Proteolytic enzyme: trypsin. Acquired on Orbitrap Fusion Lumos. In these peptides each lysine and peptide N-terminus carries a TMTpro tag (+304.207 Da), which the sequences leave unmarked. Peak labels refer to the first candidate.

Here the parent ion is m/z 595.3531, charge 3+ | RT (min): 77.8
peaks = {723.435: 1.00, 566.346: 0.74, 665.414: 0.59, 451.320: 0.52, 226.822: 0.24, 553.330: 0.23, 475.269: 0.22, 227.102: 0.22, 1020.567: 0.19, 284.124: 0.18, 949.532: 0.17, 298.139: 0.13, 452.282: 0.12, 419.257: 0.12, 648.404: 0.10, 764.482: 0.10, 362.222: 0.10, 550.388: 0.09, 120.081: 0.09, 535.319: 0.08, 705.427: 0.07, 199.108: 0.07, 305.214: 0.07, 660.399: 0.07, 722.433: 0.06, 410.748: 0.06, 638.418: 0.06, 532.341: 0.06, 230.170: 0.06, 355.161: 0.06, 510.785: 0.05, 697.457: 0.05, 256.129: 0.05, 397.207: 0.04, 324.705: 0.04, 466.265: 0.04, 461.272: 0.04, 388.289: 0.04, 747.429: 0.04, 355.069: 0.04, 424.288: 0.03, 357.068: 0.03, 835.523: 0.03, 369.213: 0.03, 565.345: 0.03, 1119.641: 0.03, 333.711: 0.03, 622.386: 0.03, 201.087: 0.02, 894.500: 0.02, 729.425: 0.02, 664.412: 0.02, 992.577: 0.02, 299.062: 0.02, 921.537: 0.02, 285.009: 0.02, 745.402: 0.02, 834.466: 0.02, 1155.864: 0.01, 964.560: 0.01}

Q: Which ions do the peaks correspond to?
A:
m/z 451.320: y1
m/z 566.346: y2
m/z 665.414: y3
m/z 764.482: y4
m/z 835.523: y5
m/z 964.560: y6
m/z 452.282: b1
m/z 553.330: b2
m/z 723.435: b4
m/z 949.532: b6
m/z 1020.567: b7
m/z 1119.641: b8
m/z 535.319: b2-H2O
m/z 648.404: b3-H2O
m/z 705.427: b4-H2O
m/z 424.288: a1
m/z 638.418: a3
m/z 921.537: a6
m/z 992.577: a7
m/z 199.108: internal PE-CO
m/z 201.087: internal EA
m/z 227.102: internal PE
m/z 284.124: internal GPE
m/z 298.139: internal PEA
m/z 355.161: internal GPEA
m/z 369.213: internal TLGP
m/z 397.207: internal LGPE
m/z 120.081: Imm-F
m/z 305.214: cleaved tag

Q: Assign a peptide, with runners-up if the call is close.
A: {"FTLGPEAVVDK": "near certain, 99%"}
Likely interfering peptide: NIQSFNSGDTVNVFVK (4+), giving b2 532.341, y2 550.388, b3 660.399, y3 697.457, b4 747.429, b5 894.500